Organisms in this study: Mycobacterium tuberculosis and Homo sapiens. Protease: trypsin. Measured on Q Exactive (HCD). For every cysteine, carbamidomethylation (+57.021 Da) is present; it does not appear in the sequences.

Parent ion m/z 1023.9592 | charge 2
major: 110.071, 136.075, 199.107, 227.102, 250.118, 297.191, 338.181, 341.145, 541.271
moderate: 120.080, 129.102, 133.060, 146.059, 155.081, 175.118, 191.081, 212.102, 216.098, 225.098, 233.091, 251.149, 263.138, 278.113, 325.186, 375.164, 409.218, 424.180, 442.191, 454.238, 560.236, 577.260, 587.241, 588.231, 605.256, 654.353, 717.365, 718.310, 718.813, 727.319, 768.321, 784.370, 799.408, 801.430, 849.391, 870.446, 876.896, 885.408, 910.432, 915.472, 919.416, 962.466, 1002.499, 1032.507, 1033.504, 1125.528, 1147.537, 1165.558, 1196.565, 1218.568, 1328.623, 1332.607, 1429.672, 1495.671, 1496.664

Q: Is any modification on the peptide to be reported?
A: None to report.

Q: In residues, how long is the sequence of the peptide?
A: Length: 17 residues.

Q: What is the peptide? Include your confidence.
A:
* NYPENTYYSNFISHLAN (confidence 0.99)

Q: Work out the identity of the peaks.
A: 250.118 (a2); 136.075 (immonium Y); 341.145 (internal PEN); 110.071 (immonium H); 541.271 (y5); 338.181 (internal ISH); 442.191 (internal PENT); 1165.558 (y10); 454.238 (y4); 1002.499 (y9); 278.113 (b2); 1328.623 (y11); 375.164 (b3); 409.218 (internal SHLA); 605.256 (internal PENTY); 885.408 (y15++); 120.080 (immonium F); 876.896 (y15-NH3++); 133.060 (y1); 654.353 (y6); 915.472 (y8); 801.430 (y7); 1429.672 (y12); 768.321 (internal PENTYY)

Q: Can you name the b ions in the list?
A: b2 and b3.

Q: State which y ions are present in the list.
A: y1, y4, y5, y6, y7, y8, y9, y10, y11, y12 and y15.

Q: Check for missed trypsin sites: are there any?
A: The peptide contains none.

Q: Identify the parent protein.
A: Carbonic anhydrase 6 (CA6, P23280, Homo sapiens), residues 170 to 186.